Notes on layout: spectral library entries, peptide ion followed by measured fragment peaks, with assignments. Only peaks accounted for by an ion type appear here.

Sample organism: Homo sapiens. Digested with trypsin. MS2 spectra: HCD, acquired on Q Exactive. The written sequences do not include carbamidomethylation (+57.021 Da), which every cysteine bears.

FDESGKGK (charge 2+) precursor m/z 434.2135
> 102.06 2 [imm E]
> 120.08 100 [imm F]
> 129.10 17 [y1-H2O]
> 130.09 1 [y1-NH3]
> 147.11 2 [y1]
> 186.12 10 [y2-H2O]
> 204.13 5 [y2]
> 217.08 1 [internal ES]
> 235.11 21 [a2]
> 245.08 3 [internal DE]
> 263.10 20 [b2]
> 273.16 3 [internal SGK]
> 294.16 6 [y6-H2O++]
> 330.18 2 [internal SGKG]
> 332.23 3 [y3]
> 360.68 2 [y7++]
> 389.25 6 [y4]
> 392.15 2 [b3]
> 458.27 2 [y5-H2O]
> 476.28 22 [y5]
> 587.31 12 [y6-H2O]
> 605.32 29 [y6]
> 702.34 6 [y7-H2O]
> 720.35 43 [y7]
P(correct): 99%

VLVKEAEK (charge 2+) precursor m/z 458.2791
> 102.06 1 [imm E]
> 129.10 40 [y1-H2O]
> 130.09 16 [y1-NH3]
> 147.11 22 [y1]
> 185.16 91 [a2]
> 213.16 45 [b2]
> 228.17 6 [internal VK]
> 258.14 6 [y2-H2O]
> 276.16 4 [y2]
> 302.67 3 [y5++]
> 312.23 2 [b3]
> 329.18 3 [y3-H2O]
> 330.13 3 [internal EAE]
> 339.20 2 [internal VKE-H2O]
> 347.19 15 [y3]
> 352.20 14 [y6++]
> 357.21 3 [internal VKE]
> 408.74 32 [y7++]
> 428.25 4 [internal VKEA]
> 470.30 3 [internal LVKE]
> 476.23 24 [y4]
> 551.35 2 [b5-H2O]
> 569.37 3 [b5]
> 586.32 5 [y5-H2O]
> 604.33 48 [y5]
> 640.40 3 [b6]
> 685.39 7 [y6-H2O]
> 703.40 100 [y6]
> 769.44 3 [b7]
> 798.47 2 [y7-H2O]
> 816.48 29 [y7]
P(correct): 99%

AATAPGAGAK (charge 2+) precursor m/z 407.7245
> 115.09 26 [a2]
> 127.09 4 [internal PG-CO]
> 129.10 25 [y1-H2O]
> 130.09 7 [y1-NH3]
> 141.10 9 [internal AP-CO]
> 143.08 17 [b2]
> 145.10 12 [internal AT-CO]
> 147.11 15 [y1]
> 155.08 9 [internal PG]
> 169.10 6 [internal AP]
> 173.09 9 [internal AT]
> 200.10 2 [internal AGA]
> 218.15 2 [y2]
> 226.12 26 [b3-H2O]
> 244.13 10 [b3]
> 250.64 30 [y6++]
> 258.14 3 [y3-NH3]
> 275.17 7 [y3]
> 283.14 5 [internal PGAG]
> 286.16 2 [y7++]
> 297.16 9 [b4-H2O]
> 327.68 2 [y8-H2O++]
> 346.21 5 [y4]
> 354.18 12 [internal PGAGA]
> 363.20 7 [y9-H2O++]
> 398.72 2 [precursor-H2O++]
> 403.23 9 [y5]
> 500.28 100 [y6]
> 571.32 22 [y7]
> 654.36 2 [y8-H2O]
> 672.37 25 [y8]
> 725.39 3 [y9-H2O]
> 743.40 3 [y9]
P(correct): 99%

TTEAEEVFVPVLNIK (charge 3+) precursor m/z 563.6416
> 102.06 4 [imm E]
> 120.08 72 [imm F]
> 129.10 8 [y1-H2O]
> 130.09 7 [y1-NH3]
> 147.11 8 [y1]
> 169.13 13 [internal VP-CO]
> 175.11 4 [a2]
> 185.09 4 [b2-H2O]
> 197.13 13 [internal VP]
> 201.09 5 [internal EA]
> 201.12 3 [internal EV-CO]
> 203.10 6 [b2]
> 219.15 6 [internal VF-CO]
> 228.13 9 [internal LN]
> 229.12 3 [internal EV]
> 247.14 3 [internal VF]
> 259.09 4 [internal EE]
> 260.20 5 [y2]
> 302.13 2 [internal TEA]
> 310.21 7 [internal PVL]
> 312.12 3 [internal EAE-H2O]
> 314.13 3 [b3-H2O]
> 327.20 3 [internal VLN]
> 330.13 7 [internal EAE]
> 341.22 2 [internal LNI]
> 342.23 42 [y6++]
> 357.21 4 [y3-NH3]
> 358.16 3 [internal EEV]
> 374.24 11 [y3]
> 385.17 3 [b4-H2O]
> 403.18 5 [b4]
> 424.25 24 [internal PVLN]
> 429.20 4 [internal AEEV]
> 431.18 2 [internal TEAE]
> 487.32 24 [y4]
> 514.21 4 [b5-H2O]
> 532.22 6 [b5]
> 537.34 12 [internal PVLNI]
> 586.39 13 [y5]
> 643.26 9 [b6-H2O]
> 661.26 15 [b6]
> 666.42 3 [y6-NH3]
> 683.44 100 [y6]
> 742.32 11 [b7-H2O]
> 760.33 15 [b7]
> 782.51 7 [y7]
> 889.39 5 [b8-H2O]
> 907.40 4 [b8]
> 929.58 5 [y8]
P(correct): 99%